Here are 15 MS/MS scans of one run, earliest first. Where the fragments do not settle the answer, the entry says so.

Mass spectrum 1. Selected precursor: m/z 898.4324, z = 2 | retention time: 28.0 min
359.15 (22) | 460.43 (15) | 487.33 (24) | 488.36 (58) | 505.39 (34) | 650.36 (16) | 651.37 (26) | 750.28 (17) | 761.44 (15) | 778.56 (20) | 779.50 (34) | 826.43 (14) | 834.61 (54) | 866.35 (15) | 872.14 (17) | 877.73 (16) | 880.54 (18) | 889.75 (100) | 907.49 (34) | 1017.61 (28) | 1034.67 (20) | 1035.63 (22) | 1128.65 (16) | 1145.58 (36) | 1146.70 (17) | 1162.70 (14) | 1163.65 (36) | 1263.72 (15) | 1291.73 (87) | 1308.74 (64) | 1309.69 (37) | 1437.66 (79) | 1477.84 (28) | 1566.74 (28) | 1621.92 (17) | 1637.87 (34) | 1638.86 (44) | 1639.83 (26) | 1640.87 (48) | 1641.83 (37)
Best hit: [+229.1629]-EQ[+0.9840]YQQQQQWGSR - 75%; or [+229.1629]-EQYQ[+0.9840]QQQQWGSR - 15%; or [+229.1629]-EQYQQ[+0.9840]QQQWGSR - 5%
Too few site-determining ions to place the modification firmly.
Species: Homo sapiens
Fragment ions, assuming the first: 359.15 b(1); 460.43 a(2); 487.33 y(4)-H2O; 488.36 b(2); 505.39 y(4); 651.37 b(3); 761.44 y(6) or b(4)-H2O; 779.50 b(4); 889.75 parent-H2O++; 907.49 b(5); 1017.61 y(8); 1035.63 b(6); 1128.65 y(9)-NH3; 1145.58 y(9); 1146.70 y(9) 13C; 1163.65 b(7); 1263.72 a(8); 1291.73 b(8); 1308.74 y(10); 1309.69 y(10) 13C; 1437.66 y(11); 1477.84 b(9); 1621.92 b(11)

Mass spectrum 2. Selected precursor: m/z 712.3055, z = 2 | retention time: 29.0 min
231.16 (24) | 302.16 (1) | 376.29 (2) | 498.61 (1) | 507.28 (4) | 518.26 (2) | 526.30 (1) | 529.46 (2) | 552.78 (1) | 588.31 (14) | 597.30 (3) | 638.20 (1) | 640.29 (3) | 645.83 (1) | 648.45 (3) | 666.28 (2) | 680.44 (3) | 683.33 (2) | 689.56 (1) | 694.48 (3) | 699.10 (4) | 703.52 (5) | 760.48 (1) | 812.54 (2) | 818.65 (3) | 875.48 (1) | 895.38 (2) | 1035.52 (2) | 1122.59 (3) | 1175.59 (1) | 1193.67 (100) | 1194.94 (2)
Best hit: [+229.1629]-AEVC[+57.0215]ADC[+57.0215]SAPD - 99%
Modifications: a TMT 6/10/11-plex tag on the N-terminus, carbamidomethylation on C4 and carbamidomethylation on C7
Formula: C53[13C]4H91N14[15N]O23S2
Precursor mass error: +0.4 ppm
Species: Homo sapiens
Fragment ions: 231.16 y(2); 703.52 parent-H2O++; 760.48 b(5); 875.48 b(6); 1035.52 b(7); 1122.59 b(8); 1175.59 b(9)-H2O; 1193.67 b(9)

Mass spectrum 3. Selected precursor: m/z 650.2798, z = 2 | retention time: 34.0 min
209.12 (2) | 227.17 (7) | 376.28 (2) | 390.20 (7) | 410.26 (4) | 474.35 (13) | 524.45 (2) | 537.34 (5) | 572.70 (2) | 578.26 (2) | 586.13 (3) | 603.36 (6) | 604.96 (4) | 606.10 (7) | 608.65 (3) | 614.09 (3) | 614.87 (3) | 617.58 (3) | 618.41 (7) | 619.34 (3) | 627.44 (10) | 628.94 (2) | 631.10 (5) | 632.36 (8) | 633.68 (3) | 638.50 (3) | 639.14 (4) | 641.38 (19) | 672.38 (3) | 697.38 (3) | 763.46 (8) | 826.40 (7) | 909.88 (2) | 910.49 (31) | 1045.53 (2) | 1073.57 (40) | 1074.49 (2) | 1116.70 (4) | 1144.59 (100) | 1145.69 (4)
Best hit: [+229.1629]-EDEC[+57.0215]FYAH - 99%
Modifications: a TMT 6/10/11-plex tag on the N-terminus and carbamidomethylation on C4
Formula: C54[13C]4H79N12[15N]O19S
Precursor mass error: +0.8 ppm
Species: Homo sapiens
Fragment ions: 209.12 y(2)-H2O; 227.17 y(2); 390.20 y(3); 474.35 b(2); 537.34 y(4); 603.36 b(3); 641.38 parent-H2O++; 697.38 y(5); 763.46 b(4); 826.40 y(6); 910.49 b(5); 1045.53 a(6); 1073.57 b(6); 1074.49 b(6) 13C; 1144.59 b(7); 1145.69 b(7) 13C

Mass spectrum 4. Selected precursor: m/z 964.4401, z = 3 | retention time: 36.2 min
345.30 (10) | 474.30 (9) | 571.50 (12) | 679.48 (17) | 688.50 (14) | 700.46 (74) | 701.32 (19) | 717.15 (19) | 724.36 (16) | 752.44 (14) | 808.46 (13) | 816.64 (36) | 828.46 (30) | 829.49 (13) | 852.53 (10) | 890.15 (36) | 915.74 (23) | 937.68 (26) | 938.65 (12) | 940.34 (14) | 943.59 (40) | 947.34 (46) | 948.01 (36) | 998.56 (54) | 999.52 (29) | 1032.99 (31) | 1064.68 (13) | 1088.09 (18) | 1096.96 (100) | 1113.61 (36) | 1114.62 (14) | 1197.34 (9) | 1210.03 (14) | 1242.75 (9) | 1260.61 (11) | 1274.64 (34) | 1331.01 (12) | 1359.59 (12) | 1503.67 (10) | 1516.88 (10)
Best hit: [+229.1629]-DNQHQGSYSEGAQM[+15.9949]N[+0.9840]GIQPEEIGR - 98%
Modifications: a TMT 6/10/11-plex tag on the N-terminus, oxidation on M14 and deamidation on N15
Formula: C115[13C]4H184N35[15N]O46S
Precursor mass error: -0.2 ppm
Species: Homo sapiens
Fragment ions: 345.30 y(3); 474.30 y(4); 688.50 b(10)++; 700.46 y(6); 701.32 y(6) 13C; 717.15 b(11)++; 724.36 b(4); 752.44 b(12)++; 816.64 b(13)++; 828.46 y(7); 829.49 y(7) 13C; 852.53 b(5); 890.15 b(14)++; 947.34 b(15)++; 998.56 y(9); 999.52 y(9) 13C; 1096.96 b(18)++; 1113.61 y(10); 1114.62 y(10) 13C; 1210.03 b(20)++; 1260.61 y(11); 1331.01 b(22)++; 1359.59 b(23)++; 1503.67 b(12); 1516.88 y(14)

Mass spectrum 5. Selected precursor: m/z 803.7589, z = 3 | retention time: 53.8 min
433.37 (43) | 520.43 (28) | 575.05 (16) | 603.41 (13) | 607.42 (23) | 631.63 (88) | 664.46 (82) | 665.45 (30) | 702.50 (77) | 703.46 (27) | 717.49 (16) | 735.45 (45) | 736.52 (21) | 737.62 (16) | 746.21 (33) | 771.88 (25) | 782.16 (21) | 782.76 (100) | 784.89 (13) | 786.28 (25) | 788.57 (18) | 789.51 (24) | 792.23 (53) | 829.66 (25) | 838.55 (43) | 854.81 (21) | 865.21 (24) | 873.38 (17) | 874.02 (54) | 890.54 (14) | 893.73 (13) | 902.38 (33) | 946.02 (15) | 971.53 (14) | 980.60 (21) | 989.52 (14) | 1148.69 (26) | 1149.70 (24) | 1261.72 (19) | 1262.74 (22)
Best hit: [+229.1629]-QSSAVSTSGN[+0.9840]LNGGIAAGSSGK[+229.1629] - 55%; or [+229.1629]-QSSAVSTSGNLN[+0.9840]GGIAAGSSGK[+229.1629] - 30%
Too few site-determining ions to place the modification firmly.
Fragment ions, assuming the first: 433.37 y(2); 520.43 y(3); 603.41 b(4); 607.42 y(4); 664.46 y(5); 665.45 y(5) 13C; 702.50 b(5); 703.46 b(5) 13C; 735.45 y(6); 736.52 y(6) 13C; 746.21 b(14)++; 788.57 y(7)-H2O; 789.51 b(6); 854.81 y(17)++; 873.38 b(17)++ or b(7)-NH3; 890.54 b(7); 902.38 b(18)++; 1262.74 b(11)

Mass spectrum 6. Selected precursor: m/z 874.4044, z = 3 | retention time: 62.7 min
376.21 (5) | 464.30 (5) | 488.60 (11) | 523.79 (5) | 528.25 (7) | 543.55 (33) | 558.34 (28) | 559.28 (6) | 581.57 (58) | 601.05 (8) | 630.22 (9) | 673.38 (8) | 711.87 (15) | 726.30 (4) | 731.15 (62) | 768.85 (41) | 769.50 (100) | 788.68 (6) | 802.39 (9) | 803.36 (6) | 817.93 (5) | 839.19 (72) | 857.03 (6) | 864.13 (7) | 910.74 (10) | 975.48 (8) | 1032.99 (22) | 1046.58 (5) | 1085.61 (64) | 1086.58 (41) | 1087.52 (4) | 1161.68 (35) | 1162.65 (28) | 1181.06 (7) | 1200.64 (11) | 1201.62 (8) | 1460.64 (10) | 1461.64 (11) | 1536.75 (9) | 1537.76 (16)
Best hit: [+229.1629]-PHGPELDADPYDPGEEDPAQSR - 90%
Modifications: a TMT 6/10/11-plex tag on the N-terminus
Formula: C109[13C]4H166N29[15N]O42
Precursor mass error: +1.3 ppm
Species: Homo sapiens
Fragment ions: 464.30 b(2); 488.60 b(7)++; 523.79 b(8)++; 543.55 y(10)++; 558.34 y(5); 559.28 y(5) 13C; 581.57 b(9)++; 601.05 y(11)++; 630.22 b(10)++; 673.38 y(6); 731.15 y(13)++; 768.85 b(12)++; 788.68 y(14)++; 802.39 y(7); 803.36 y(7) 13C; 910.74 b(15)++; 1046.58 b(8); 1085.61 y(10); 1086.58 y(10) 13C; 1161.68 b(9); 1162.65 b(9) 13C; 1200.64 y(11); 1201.62 y(11) 13C; 1460.64 y(13); 1461.64 y(13) 13C; 1536.75 b(12)

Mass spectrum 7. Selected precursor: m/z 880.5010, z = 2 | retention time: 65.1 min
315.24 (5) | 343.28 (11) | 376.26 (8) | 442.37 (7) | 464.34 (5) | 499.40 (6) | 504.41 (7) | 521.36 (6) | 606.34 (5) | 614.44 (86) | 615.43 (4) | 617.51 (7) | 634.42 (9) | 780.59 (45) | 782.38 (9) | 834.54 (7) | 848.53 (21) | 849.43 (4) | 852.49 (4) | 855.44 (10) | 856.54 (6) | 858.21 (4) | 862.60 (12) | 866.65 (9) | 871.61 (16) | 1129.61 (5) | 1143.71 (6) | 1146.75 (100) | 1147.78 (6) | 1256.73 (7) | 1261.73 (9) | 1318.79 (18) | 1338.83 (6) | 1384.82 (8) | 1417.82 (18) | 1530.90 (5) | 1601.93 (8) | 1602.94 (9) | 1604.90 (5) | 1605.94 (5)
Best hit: [+229.1629]-IVGN[+0.9840]GSEQQLQK[+229.1629] - 99%
Modifications: a TMT 6/10/11-plex tag on the N-terminus, deamidation on N4 and a TMT 6/10/11-plex tag on K12
Formula: C70[13C]8H132N18[15N]2O25
Precursor mass error: -0.4 ppm
Species: Homo sapiens
Fragment ions: 315.24 a(1); 343.28 b(1); 376.26 y(1); 442.37 b(2); 499.40 b(3); 504.41 y(2); 614.44 b(4); 615.43 b(4) 13C; 617.51 y(3); 855.44 y(5)-H2O; 871.61 parent-H2O++; 1129.61 y(8)-NH3; 1143.71 b(9); 1146.75 y(8); 1147.78 y(8) 13C; 1256.73 b(10); 1261.73 y(9); 1318.79 y(10); 1384.82 b(11); 1417.82 y(11)

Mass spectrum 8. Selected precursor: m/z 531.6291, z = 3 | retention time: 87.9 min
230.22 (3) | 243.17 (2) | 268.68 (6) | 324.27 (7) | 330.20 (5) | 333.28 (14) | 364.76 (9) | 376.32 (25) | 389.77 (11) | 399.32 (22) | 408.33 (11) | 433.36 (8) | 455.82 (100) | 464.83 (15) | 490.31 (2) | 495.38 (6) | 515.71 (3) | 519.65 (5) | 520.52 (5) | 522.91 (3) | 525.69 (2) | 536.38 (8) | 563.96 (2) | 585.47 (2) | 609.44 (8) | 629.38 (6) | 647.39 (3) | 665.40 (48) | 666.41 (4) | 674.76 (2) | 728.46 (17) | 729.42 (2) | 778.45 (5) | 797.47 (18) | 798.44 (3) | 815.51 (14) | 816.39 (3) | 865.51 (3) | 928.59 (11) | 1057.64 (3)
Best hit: [+229.1629]-N[+0.9840]GLNVSIEC[+57.0215]K[+229.1629] - 90%; or [+229.1629]-NGLN[+0.9840]VSIEC[+57.0215]K[+229.1629] - 5%
Too few site-determining ions to place the modification firmly.
Modifications: a TMT 6/10/11-plex tag on the N-terminus, deamidation on N1, carbamidomethylation on C9 and a TMT 6/10/11-plex tag on K10
Formula: C62[13C]8H119N15[15N]2O22S
Precursor mass error: +0.6 ppm
Species: Homo sapiens
Fragment ions, assuming the first: 268.68 y(2)++; 333.28 y(3)++; 364.76 b(5)++; 376.32 y(1); 389.77 y(4)++; 399.32 b(6)-H2O++; 408.33 b(6)++; 433.36 y(5)++; 455.82 b(7)-H2O++; 464.83 b(7)++; 525.69 parent-H2O+++; 536.38 y(2); 609.44 b(9)++; 629.38 b(4); 647.39 y(3)-H2O; 665.40 y(3); 666.41 y(3) 13C; 728.46 b(5); 729.42 b(5) 13C; 778.45 y(4); 797.47 b(6)-H2O; 815.51 b(6); 816.39 b(6) 13C; 865.51 y(5); 928.59 b(7); 1057.64 b(8)

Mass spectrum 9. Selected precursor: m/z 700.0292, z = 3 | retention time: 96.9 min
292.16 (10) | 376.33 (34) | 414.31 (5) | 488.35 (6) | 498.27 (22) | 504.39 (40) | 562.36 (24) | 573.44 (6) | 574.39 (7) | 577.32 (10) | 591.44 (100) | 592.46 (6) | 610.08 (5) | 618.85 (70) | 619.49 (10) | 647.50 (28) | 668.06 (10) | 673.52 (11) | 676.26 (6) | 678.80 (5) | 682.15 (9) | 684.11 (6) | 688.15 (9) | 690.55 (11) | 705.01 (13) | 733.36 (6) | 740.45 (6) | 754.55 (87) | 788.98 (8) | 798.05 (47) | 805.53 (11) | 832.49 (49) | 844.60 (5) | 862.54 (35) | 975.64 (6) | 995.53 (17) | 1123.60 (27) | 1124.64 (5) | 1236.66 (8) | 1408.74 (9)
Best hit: [+229.1629]-SGDS[+27.9949]EVYQLGDVSQK[+229.1629] - 45%; or [+229.1629]-S[+27.9949]GDSEVYQLGDVSQK[+229.1629] - 45%
Too few site-determining ions to place the modification firmly.
Species: Homo sapiens
Fragment ions, assuming the first: 376.33 y(1); 488.35 y(7)++; 498.27 b(7)++; 504.39 y(2); 562.36 b(8)++; 573.44 y(3)-H2O; 574.39 y(3)-NH3; 591.44 y(3); 592.46 y(3) 13C; 610.08 b(9)-H2O++; 618.85 b(9)++; 647.50 b(10)++; 673.52 y(4)-NH3; 690.55 y(4); 705.01 b(11)++; 733.36 b(5); 754.55 b(12)++; 788.98 b(13)-H2O++; 798.05 b(13)++; 805.53 y(5); 832.49 b(6); 844.60 y(6)-H2O; 862.54 y(6); 975.64 y(7); 995.53 b(7); 1123.60 b(8); 1124.64 b(8) 13C; 1236.66 b(9); 1408.74 b(11)

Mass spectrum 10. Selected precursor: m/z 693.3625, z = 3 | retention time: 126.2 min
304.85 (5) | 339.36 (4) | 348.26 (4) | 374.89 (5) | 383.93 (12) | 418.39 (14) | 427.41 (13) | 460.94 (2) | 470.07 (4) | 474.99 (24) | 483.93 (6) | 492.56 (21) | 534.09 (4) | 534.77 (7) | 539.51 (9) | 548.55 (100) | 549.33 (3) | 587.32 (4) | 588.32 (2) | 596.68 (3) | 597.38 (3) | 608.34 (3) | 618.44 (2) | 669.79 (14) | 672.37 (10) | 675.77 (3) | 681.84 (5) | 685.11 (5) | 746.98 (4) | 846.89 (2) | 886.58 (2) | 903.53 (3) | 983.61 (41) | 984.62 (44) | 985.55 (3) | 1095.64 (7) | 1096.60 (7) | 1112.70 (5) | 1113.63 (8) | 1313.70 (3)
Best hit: [+229.1629]-GSD[-18.0106]HSASLEPGELAELVR - 50%; or [+229.1629]-GS[-18.0106]DHSASLEPGELAELVR - 35%
Too few site-determining ions to place the modification firmly.
Species: Homo sapiens
Fragment ions, assuming the first: 304.85 b(4)++; 348.26 b(5)++; 383.93 b(6)++; 418.39 b(7)-H2O++; 427.41 b(7)++; 474.99 b(8)-H2O++; 492.56 y(9)++; 539.51 b(9)-H2O++; 548.55 b(9)++; 587.32 y(5); 608.34 b(4); 886.58 y(8); 983.61 y(9); 1095.64 b(9); 1112.70 y(10)

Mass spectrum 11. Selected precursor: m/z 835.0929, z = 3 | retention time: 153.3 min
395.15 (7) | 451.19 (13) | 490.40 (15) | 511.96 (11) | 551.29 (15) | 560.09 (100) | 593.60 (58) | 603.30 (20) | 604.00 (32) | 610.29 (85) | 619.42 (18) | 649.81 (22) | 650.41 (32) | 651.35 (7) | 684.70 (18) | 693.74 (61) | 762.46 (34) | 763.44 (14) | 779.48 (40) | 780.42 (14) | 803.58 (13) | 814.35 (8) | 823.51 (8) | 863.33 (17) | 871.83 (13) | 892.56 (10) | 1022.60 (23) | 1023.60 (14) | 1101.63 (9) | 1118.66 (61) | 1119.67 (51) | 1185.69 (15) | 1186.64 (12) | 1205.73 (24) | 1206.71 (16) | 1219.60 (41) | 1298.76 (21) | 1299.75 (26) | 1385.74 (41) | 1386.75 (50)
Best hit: [+229.1629]-TC[+57.0215]IGTPYYLSPEIC[+57.0215]ENK[+229.1629] - 99%
Modifications: a TMT 6/10/11-plex tag on the N-terminus, carbamidomethylation on C2, carbamidomethylation on C14 and a TMT 6/10/11-plex tag on K17
Formula: C105[13C]8H177N23[15N]2O34S2
Precursor mass error: +1.1 ppm
Species: Homo sapiens
Fragment ions: 490.40 y(2); 560.09 y(7)++; 593.60 b(8)++; 603.30 y(8)++; 619.42 y(3); 649.81 b(9)++; 684.70 b(10)-H2O++; 693.74 b(10)++; 762.46 b(5); 763.44 b(5) 13C; 779.48 y(4); 780.42 y(4) 13C; 871.83 y(12)++; 892.56 y(5); 1022.60 b(7); 1023.60 b(7) 13C; 1101.63 y(7)-NH3; 1118.66 y(7); 1119.67 y(7) 13C; 1185.69 b(8); 1186.64 b(8) 13C; 1205.73 y(8); 1206.71 y(8) 13C; 1298.76 b(9); 1385.74 b(10)

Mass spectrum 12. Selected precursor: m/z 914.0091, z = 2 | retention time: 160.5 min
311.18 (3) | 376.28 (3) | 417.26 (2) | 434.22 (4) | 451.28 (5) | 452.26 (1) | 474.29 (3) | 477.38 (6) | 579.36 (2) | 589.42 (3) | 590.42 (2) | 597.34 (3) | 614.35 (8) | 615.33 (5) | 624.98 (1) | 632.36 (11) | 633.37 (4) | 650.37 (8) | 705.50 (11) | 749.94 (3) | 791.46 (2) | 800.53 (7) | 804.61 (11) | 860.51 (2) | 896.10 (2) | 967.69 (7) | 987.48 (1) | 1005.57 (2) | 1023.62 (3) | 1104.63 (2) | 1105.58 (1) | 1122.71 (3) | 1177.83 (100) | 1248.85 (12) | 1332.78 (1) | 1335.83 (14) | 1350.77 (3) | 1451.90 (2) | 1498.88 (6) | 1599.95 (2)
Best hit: NLTYSAPLYVDITK[+229.1629] - 99%
Modifications: a TMT 6/10/11-plex tag on K14
Formula: C82[13C]4H136N17[15N]O25
Precursor mass error: +0.4 ppm
Species: Homo sapiens
Fragment ions: 311.18 b(3)-H2O; 376.28 y(1); 474.29 b(4)-H2O; 477.38 y(2); 579.36 b(5); 589.42 y(8)++; 632.36 b(6)-H2O; 650.37 b(6); 705.50 y(4); 749.94 y(11)++; 800.53 y(12)++; 804.61 y(5); 860.51 b(8); 967.69 y(6); 1005.57 b(9)-H2O; 1023.62 b(9); 1104.63 b(10)-H2O; 1122.71 b(10); 1177.83 y(8); 1248.85 y(9); 1332.78 b(12)-H2O; 1335.83 y(10); 1350.77 b(12); 1451.90 b(13); 1498.88 y(11); 1599.95 y(12)

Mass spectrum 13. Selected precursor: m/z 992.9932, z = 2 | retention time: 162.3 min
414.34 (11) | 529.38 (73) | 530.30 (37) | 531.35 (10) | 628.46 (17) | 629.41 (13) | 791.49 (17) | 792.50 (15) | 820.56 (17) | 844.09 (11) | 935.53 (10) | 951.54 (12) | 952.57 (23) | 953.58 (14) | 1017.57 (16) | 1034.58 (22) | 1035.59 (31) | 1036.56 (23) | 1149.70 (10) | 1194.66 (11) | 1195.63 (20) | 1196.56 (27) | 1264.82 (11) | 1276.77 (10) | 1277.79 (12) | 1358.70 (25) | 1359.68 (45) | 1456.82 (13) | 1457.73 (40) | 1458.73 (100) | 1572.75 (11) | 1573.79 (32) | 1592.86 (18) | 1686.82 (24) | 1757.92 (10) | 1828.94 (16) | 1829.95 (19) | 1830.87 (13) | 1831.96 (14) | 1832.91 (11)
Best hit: [+229.1629]-ALDVYC[+57.0215]PVQWEYGR - 85%
Modifications: a TMT 6/10/11-plex tag on the N-terminus and carbamidomethylation on C6
Formula: C88[13C]4H134N21[15N]O25S
Precursor mass error: +0.1 ppm
Species: Homo sapiens
Fragment ions: 414.34 b(2); 529.38 b(3); 628.46 b(4); 791.49 b(5); 820.56 y(6)-H2O; 951.54 b(6); 1017.57 y(8)-NH3; 1034.58 y(8); 1194.66 y(9); 1456.82 y(11); 1572.75 b(11)-H2O; 1573.79 b(11)-NH3

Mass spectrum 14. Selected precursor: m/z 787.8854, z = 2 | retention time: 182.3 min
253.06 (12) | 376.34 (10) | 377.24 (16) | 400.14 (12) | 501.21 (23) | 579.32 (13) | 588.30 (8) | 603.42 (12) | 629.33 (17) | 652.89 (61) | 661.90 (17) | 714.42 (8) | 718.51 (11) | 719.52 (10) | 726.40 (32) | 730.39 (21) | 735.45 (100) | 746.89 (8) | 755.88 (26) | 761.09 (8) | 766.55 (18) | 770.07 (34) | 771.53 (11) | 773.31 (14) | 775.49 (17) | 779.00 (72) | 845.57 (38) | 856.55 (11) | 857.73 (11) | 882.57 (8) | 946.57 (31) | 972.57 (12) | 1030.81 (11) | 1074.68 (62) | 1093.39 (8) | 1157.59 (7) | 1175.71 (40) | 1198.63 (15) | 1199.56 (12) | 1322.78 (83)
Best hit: [+229.1629]-FPEELTQTFM[+15.9949]S - 99%
Modifications: a TMT 6/10/11-plex tag on the N-terminus and oxidation on M10
Formula: C68[13C]4H108N13[15N]O23S
Precursor mass error: +1.6 ppm
Species: Homo sapiens
Fragment ions: 253.06 y(2); 377.24 b(1); 400.14 y(3); 501.21 y(4); 603.42 b(3); 629.33 y(5); 714.42 b(4)-H2O; 730.39 y(6); 779.00 parent-H2O++; 845.57 b(5); 946.57 b(6); 972.57 y(8); 1074.68 b(7); 1157.59 b(8)-H2O; 1175.71 b(8); 1198.63 y(10); 1199.56 y(10) 13C; 1322.78 b(9)

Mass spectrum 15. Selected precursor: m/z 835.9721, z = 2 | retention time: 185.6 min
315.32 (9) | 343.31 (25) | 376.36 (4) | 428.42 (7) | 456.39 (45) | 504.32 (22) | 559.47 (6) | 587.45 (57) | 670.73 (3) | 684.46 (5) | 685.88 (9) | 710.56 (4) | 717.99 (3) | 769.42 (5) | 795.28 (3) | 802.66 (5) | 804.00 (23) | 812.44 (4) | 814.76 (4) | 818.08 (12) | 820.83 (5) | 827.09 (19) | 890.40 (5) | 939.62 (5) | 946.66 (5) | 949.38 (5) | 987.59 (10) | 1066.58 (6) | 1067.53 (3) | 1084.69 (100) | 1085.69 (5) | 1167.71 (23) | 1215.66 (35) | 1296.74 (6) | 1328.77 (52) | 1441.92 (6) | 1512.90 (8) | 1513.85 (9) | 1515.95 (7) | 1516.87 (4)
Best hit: [+229.1629]-IIMPPSALDQ[+0.9840]LSR - 98%
Modifications: a TMT 6/10/11-plex tag on the N-terminus and deamidation on Q10
Formula: C71[13C]4H128N17[15N]O22S
Precursor mass error: +1.2 ppm
Species: Homo sapiens
Fragment ions: 315.32 a(1); 343.31 b(1); 428.42 a(2); 456.39 b(2); 504.32 y(4); 559.47 a(3); 587.45 b(3); 684.46 b(4); 827.09 parent-H2O++; 890.40 y(8); 939.62 b(7); 987.59 y(9); 1066.58 y(10)-H2O; 1084.69 y(10); 1085.69 y(10) 13C; 1167.71 b(9); 1215.66 y(11); 1296.74 b(10); 1328.77 y(12)

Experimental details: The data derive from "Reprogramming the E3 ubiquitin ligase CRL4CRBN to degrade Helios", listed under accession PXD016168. The sample was prepared from Homo sapiens. Experimental condition: run type: fraction series; strain: Jurkat; material: cells; health: T-cell acute lymphoblastic leukemia cell line; time: 4 hours; tmt channels: vehicle (DMSO) x3, ALV1 1 µM, ALV2 1 µM; fraction: 13. The sample was digested using trypsin. Spectra were recorded on Orbitrap Fusion Lumos using CID fragmentation. Low-resolution MS/MS; allow 0.5 m/z on fragment masses.